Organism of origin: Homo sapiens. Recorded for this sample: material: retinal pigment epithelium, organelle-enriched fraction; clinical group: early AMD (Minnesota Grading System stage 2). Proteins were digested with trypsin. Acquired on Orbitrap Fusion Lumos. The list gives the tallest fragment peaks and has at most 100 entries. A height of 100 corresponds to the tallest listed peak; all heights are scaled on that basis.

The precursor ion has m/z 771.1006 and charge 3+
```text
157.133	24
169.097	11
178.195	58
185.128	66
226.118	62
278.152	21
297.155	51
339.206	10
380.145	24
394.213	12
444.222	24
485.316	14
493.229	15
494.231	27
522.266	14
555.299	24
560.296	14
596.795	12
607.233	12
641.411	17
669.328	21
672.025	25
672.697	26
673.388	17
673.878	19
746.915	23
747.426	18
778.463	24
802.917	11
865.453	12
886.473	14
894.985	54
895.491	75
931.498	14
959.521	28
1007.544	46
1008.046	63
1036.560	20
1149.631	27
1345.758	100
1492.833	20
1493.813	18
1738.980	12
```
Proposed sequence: LALPGAPAQFPVLEEHRPLQK, 99%
Modifications: none; Molecular formula: C107H171N29O28; Calculated mass: 2310.2848 Da; Mass error: -2.1 ppm; Cleavages seen: 10 of 20; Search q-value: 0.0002; Taxon: Homo sapiens; Peptide ends: one end was not made by the enzyme
Assignments: 485.316 = y4, 641.411 = y5, 778.463 = y6, 1036.560 = y8, 1149.631 = y9, 1345.758 = y11, 673.388 = y11^2, 1492.833 = y12, 746.915 = y12^2, 894.985 = y15^2, 1007.544 = y18^2, 185.128 = b2, 886.473 = y15-NH3^2, 157.133 = a2, 226.118 = internal-PGA, 297.155 = internal-PAQ, 444.222 = internal-PAQF, 522.266 = internal-PGAPAQ, 895.491 = y15^2 13C, 1008.046 = y18^2 13C